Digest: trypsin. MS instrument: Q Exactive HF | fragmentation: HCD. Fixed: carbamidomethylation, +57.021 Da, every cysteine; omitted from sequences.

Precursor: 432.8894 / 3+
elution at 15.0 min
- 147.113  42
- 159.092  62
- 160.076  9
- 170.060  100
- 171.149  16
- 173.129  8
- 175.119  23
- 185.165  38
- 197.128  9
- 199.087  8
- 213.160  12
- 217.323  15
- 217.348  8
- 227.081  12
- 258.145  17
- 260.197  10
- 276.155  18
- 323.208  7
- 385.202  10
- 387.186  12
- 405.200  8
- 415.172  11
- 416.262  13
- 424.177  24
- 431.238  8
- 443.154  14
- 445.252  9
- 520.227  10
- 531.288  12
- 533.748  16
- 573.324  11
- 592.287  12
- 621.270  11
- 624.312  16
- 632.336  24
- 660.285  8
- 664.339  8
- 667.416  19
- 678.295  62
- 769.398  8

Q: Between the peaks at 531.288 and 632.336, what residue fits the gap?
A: A residue mass of 101.048, that of threonine (T), matches the observed gap of 101.048.

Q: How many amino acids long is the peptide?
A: Residues: 12.

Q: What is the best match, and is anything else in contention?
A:
1. LVEGEHTDAAVR, 0.99

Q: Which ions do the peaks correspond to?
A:
y1: 175.119
y4: 416.262
y5: 531.288
y6: 632.336
y7: 769.398
y7++: 385.202
y11++: 592.287
b2: 213.160
y10-H2O++: 533.748
a2: 185.165
Likely interfering peptide: WGTDEEK, 2+, precursor 432.69. Ions: y1 147.113, y2 276.155, y3 405.200, y4 520.227, y5 621.270, y6 678.295